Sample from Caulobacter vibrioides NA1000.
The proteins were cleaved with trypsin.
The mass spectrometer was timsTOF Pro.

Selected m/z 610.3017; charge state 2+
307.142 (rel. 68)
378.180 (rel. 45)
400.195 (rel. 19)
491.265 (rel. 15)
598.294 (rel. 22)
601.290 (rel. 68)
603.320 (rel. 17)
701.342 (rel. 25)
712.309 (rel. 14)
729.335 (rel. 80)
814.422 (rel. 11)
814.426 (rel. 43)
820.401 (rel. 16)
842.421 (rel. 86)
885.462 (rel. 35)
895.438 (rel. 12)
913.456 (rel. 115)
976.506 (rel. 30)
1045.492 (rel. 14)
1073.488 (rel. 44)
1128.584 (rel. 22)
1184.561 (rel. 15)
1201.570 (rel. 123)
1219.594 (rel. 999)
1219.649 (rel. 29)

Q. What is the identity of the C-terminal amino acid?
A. Lysine (K).

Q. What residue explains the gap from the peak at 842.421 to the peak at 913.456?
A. A gap of 71.035 fits alanine (A), residue mass 71.037.

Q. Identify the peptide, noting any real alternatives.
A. {"QDRPTMIAC[+57.0215]K": "99%"}

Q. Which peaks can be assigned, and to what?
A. y2 (307.142), y3 (378.180), b3 (400.195), y4 (491.265), b5 (598.294), parent-H2O++ (601.290), a6 (701.342), b6-NH3 (712.309), b6 (729.335), a7 (814.426), y7 (820.401), b7 (842.421), a8 (885.462), b8-H2O (895.438), b8 (913.456), y8 (976.506), a9 (1045.492), b9 (1073.488), parent (1219.594)

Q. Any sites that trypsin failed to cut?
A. No missed sites.

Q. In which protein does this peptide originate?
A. Transketolase (CCNA_03735, A0A0H3CFS6), residues 232 to 241.

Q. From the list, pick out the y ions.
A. y2, y3, y4, y7 and y8.